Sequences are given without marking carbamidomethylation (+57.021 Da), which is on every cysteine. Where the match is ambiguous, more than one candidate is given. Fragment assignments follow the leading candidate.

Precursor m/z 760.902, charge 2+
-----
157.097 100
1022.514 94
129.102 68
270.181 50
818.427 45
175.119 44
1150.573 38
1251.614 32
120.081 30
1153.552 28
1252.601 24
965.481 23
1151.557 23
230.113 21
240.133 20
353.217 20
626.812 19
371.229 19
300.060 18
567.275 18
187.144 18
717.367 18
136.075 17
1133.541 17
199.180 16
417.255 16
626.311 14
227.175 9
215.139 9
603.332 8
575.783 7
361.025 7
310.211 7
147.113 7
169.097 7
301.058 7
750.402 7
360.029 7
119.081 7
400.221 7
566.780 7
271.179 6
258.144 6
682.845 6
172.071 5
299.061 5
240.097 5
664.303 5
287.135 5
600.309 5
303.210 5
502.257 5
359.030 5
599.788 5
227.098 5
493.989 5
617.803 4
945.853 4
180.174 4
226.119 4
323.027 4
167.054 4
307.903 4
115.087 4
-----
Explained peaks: 175.12 y1 +R | 303.21 y2 +K | 417.26 y3 +N | 603.33 y4 +W | 717.37 y5 +N | 818.43 y6 +T | 965.48 y7 +F | 1022.51 y8 +G | 1150.57 y9 +Q | 575.78 y9^2+ | 1251.61 y10 +T | 626.31 y10^2+ | 682.85 y11^2+ +L | 157.10 b1 +[Carbamyl]-L | 270.18 b2 +L | 371.23 b3 +T | 1133.54 y9-NH3 | 566.78 y9-H2O^2+ | 567.28 y9-NH3^2+ | 617.80 y10-NH3^2+ | 353.22 b3-H2O | 129.10 a1 | 187.14 internal LT-CO | 215.14 internal LT | 230.11 internal TQ | 287.14 internal TQG | 120.08 F immonium | 626.81 y10^2+ iso1
Putative peptide: [Carbamyl]-LLTQGFTNWNKR
Match confidence: confident
Modified residues: carbamylation on the N-terminus; Monoisotopic mass: 1519.7896 Da; Residues whose order the peaks leave open: none

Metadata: Sample origin: Homo sapiens. Experimental condition: material: lung tissue; clinical group: lung squamous cell carcinoma tumor; method: label-free LC-MS/MS, Q Exactive, basic reversed-phase fractionation; fraction: bRPLC fraction 07. Peptides were produced with trypsin as the protease. Fragment ions were generated by HCD.